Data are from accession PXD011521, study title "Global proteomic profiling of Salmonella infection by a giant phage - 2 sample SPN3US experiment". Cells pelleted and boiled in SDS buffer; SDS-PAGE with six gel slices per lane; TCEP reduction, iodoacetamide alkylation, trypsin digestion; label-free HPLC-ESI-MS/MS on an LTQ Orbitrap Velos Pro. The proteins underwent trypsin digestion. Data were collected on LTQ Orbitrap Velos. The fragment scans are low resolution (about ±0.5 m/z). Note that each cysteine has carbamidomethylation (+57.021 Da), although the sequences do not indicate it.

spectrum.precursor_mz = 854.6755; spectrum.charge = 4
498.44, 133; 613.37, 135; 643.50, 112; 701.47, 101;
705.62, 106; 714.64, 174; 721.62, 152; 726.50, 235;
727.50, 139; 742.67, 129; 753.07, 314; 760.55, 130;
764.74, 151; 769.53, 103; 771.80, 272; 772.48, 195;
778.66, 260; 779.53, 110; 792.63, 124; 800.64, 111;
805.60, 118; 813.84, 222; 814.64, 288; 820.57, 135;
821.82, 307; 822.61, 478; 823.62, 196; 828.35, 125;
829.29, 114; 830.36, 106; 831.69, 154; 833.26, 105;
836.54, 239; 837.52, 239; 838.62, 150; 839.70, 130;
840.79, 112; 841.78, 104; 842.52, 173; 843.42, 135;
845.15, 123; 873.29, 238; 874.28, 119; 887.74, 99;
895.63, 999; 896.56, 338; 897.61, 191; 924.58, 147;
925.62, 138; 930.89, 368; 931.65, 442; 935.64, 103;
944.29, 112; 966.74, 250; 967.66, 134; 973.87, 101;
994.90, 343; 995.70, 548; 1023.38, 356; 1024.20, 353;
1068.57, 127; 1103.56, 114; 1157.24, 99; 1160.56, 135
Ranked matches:
1. IVTALDIM[+15.9949]TEGPLGGAAFNN[+0.9840]EFGRPALTGYFR | uncertain
2. IVTALDIM[+15.9949]TEGPLGGAAFN[+0.9840]NEFGRPALTGYFR | outside chance
Precursor neutral mass: 3414.673 Da
Fragment assignments for the leading candidate:
* 498.44 = b5
* 613.37 = b6
* 726.50 = b7
* 727.50 = b7 13C
* 753.07 = y21^3
* 778.66 = b16^2
* 813.84 = b17^2
* 821.82 = y14^2
* 887.74 = b18^2
* 895.63 = y15^2
* 924.58 = y8
* 930.89 = y16^2
* 966.74 = y17^2
* 994.90 = y18^2
* 1023.38 = y19^2
* 1103.56 = b10
* 1157.24 = y22^2
* 1160.56 = b11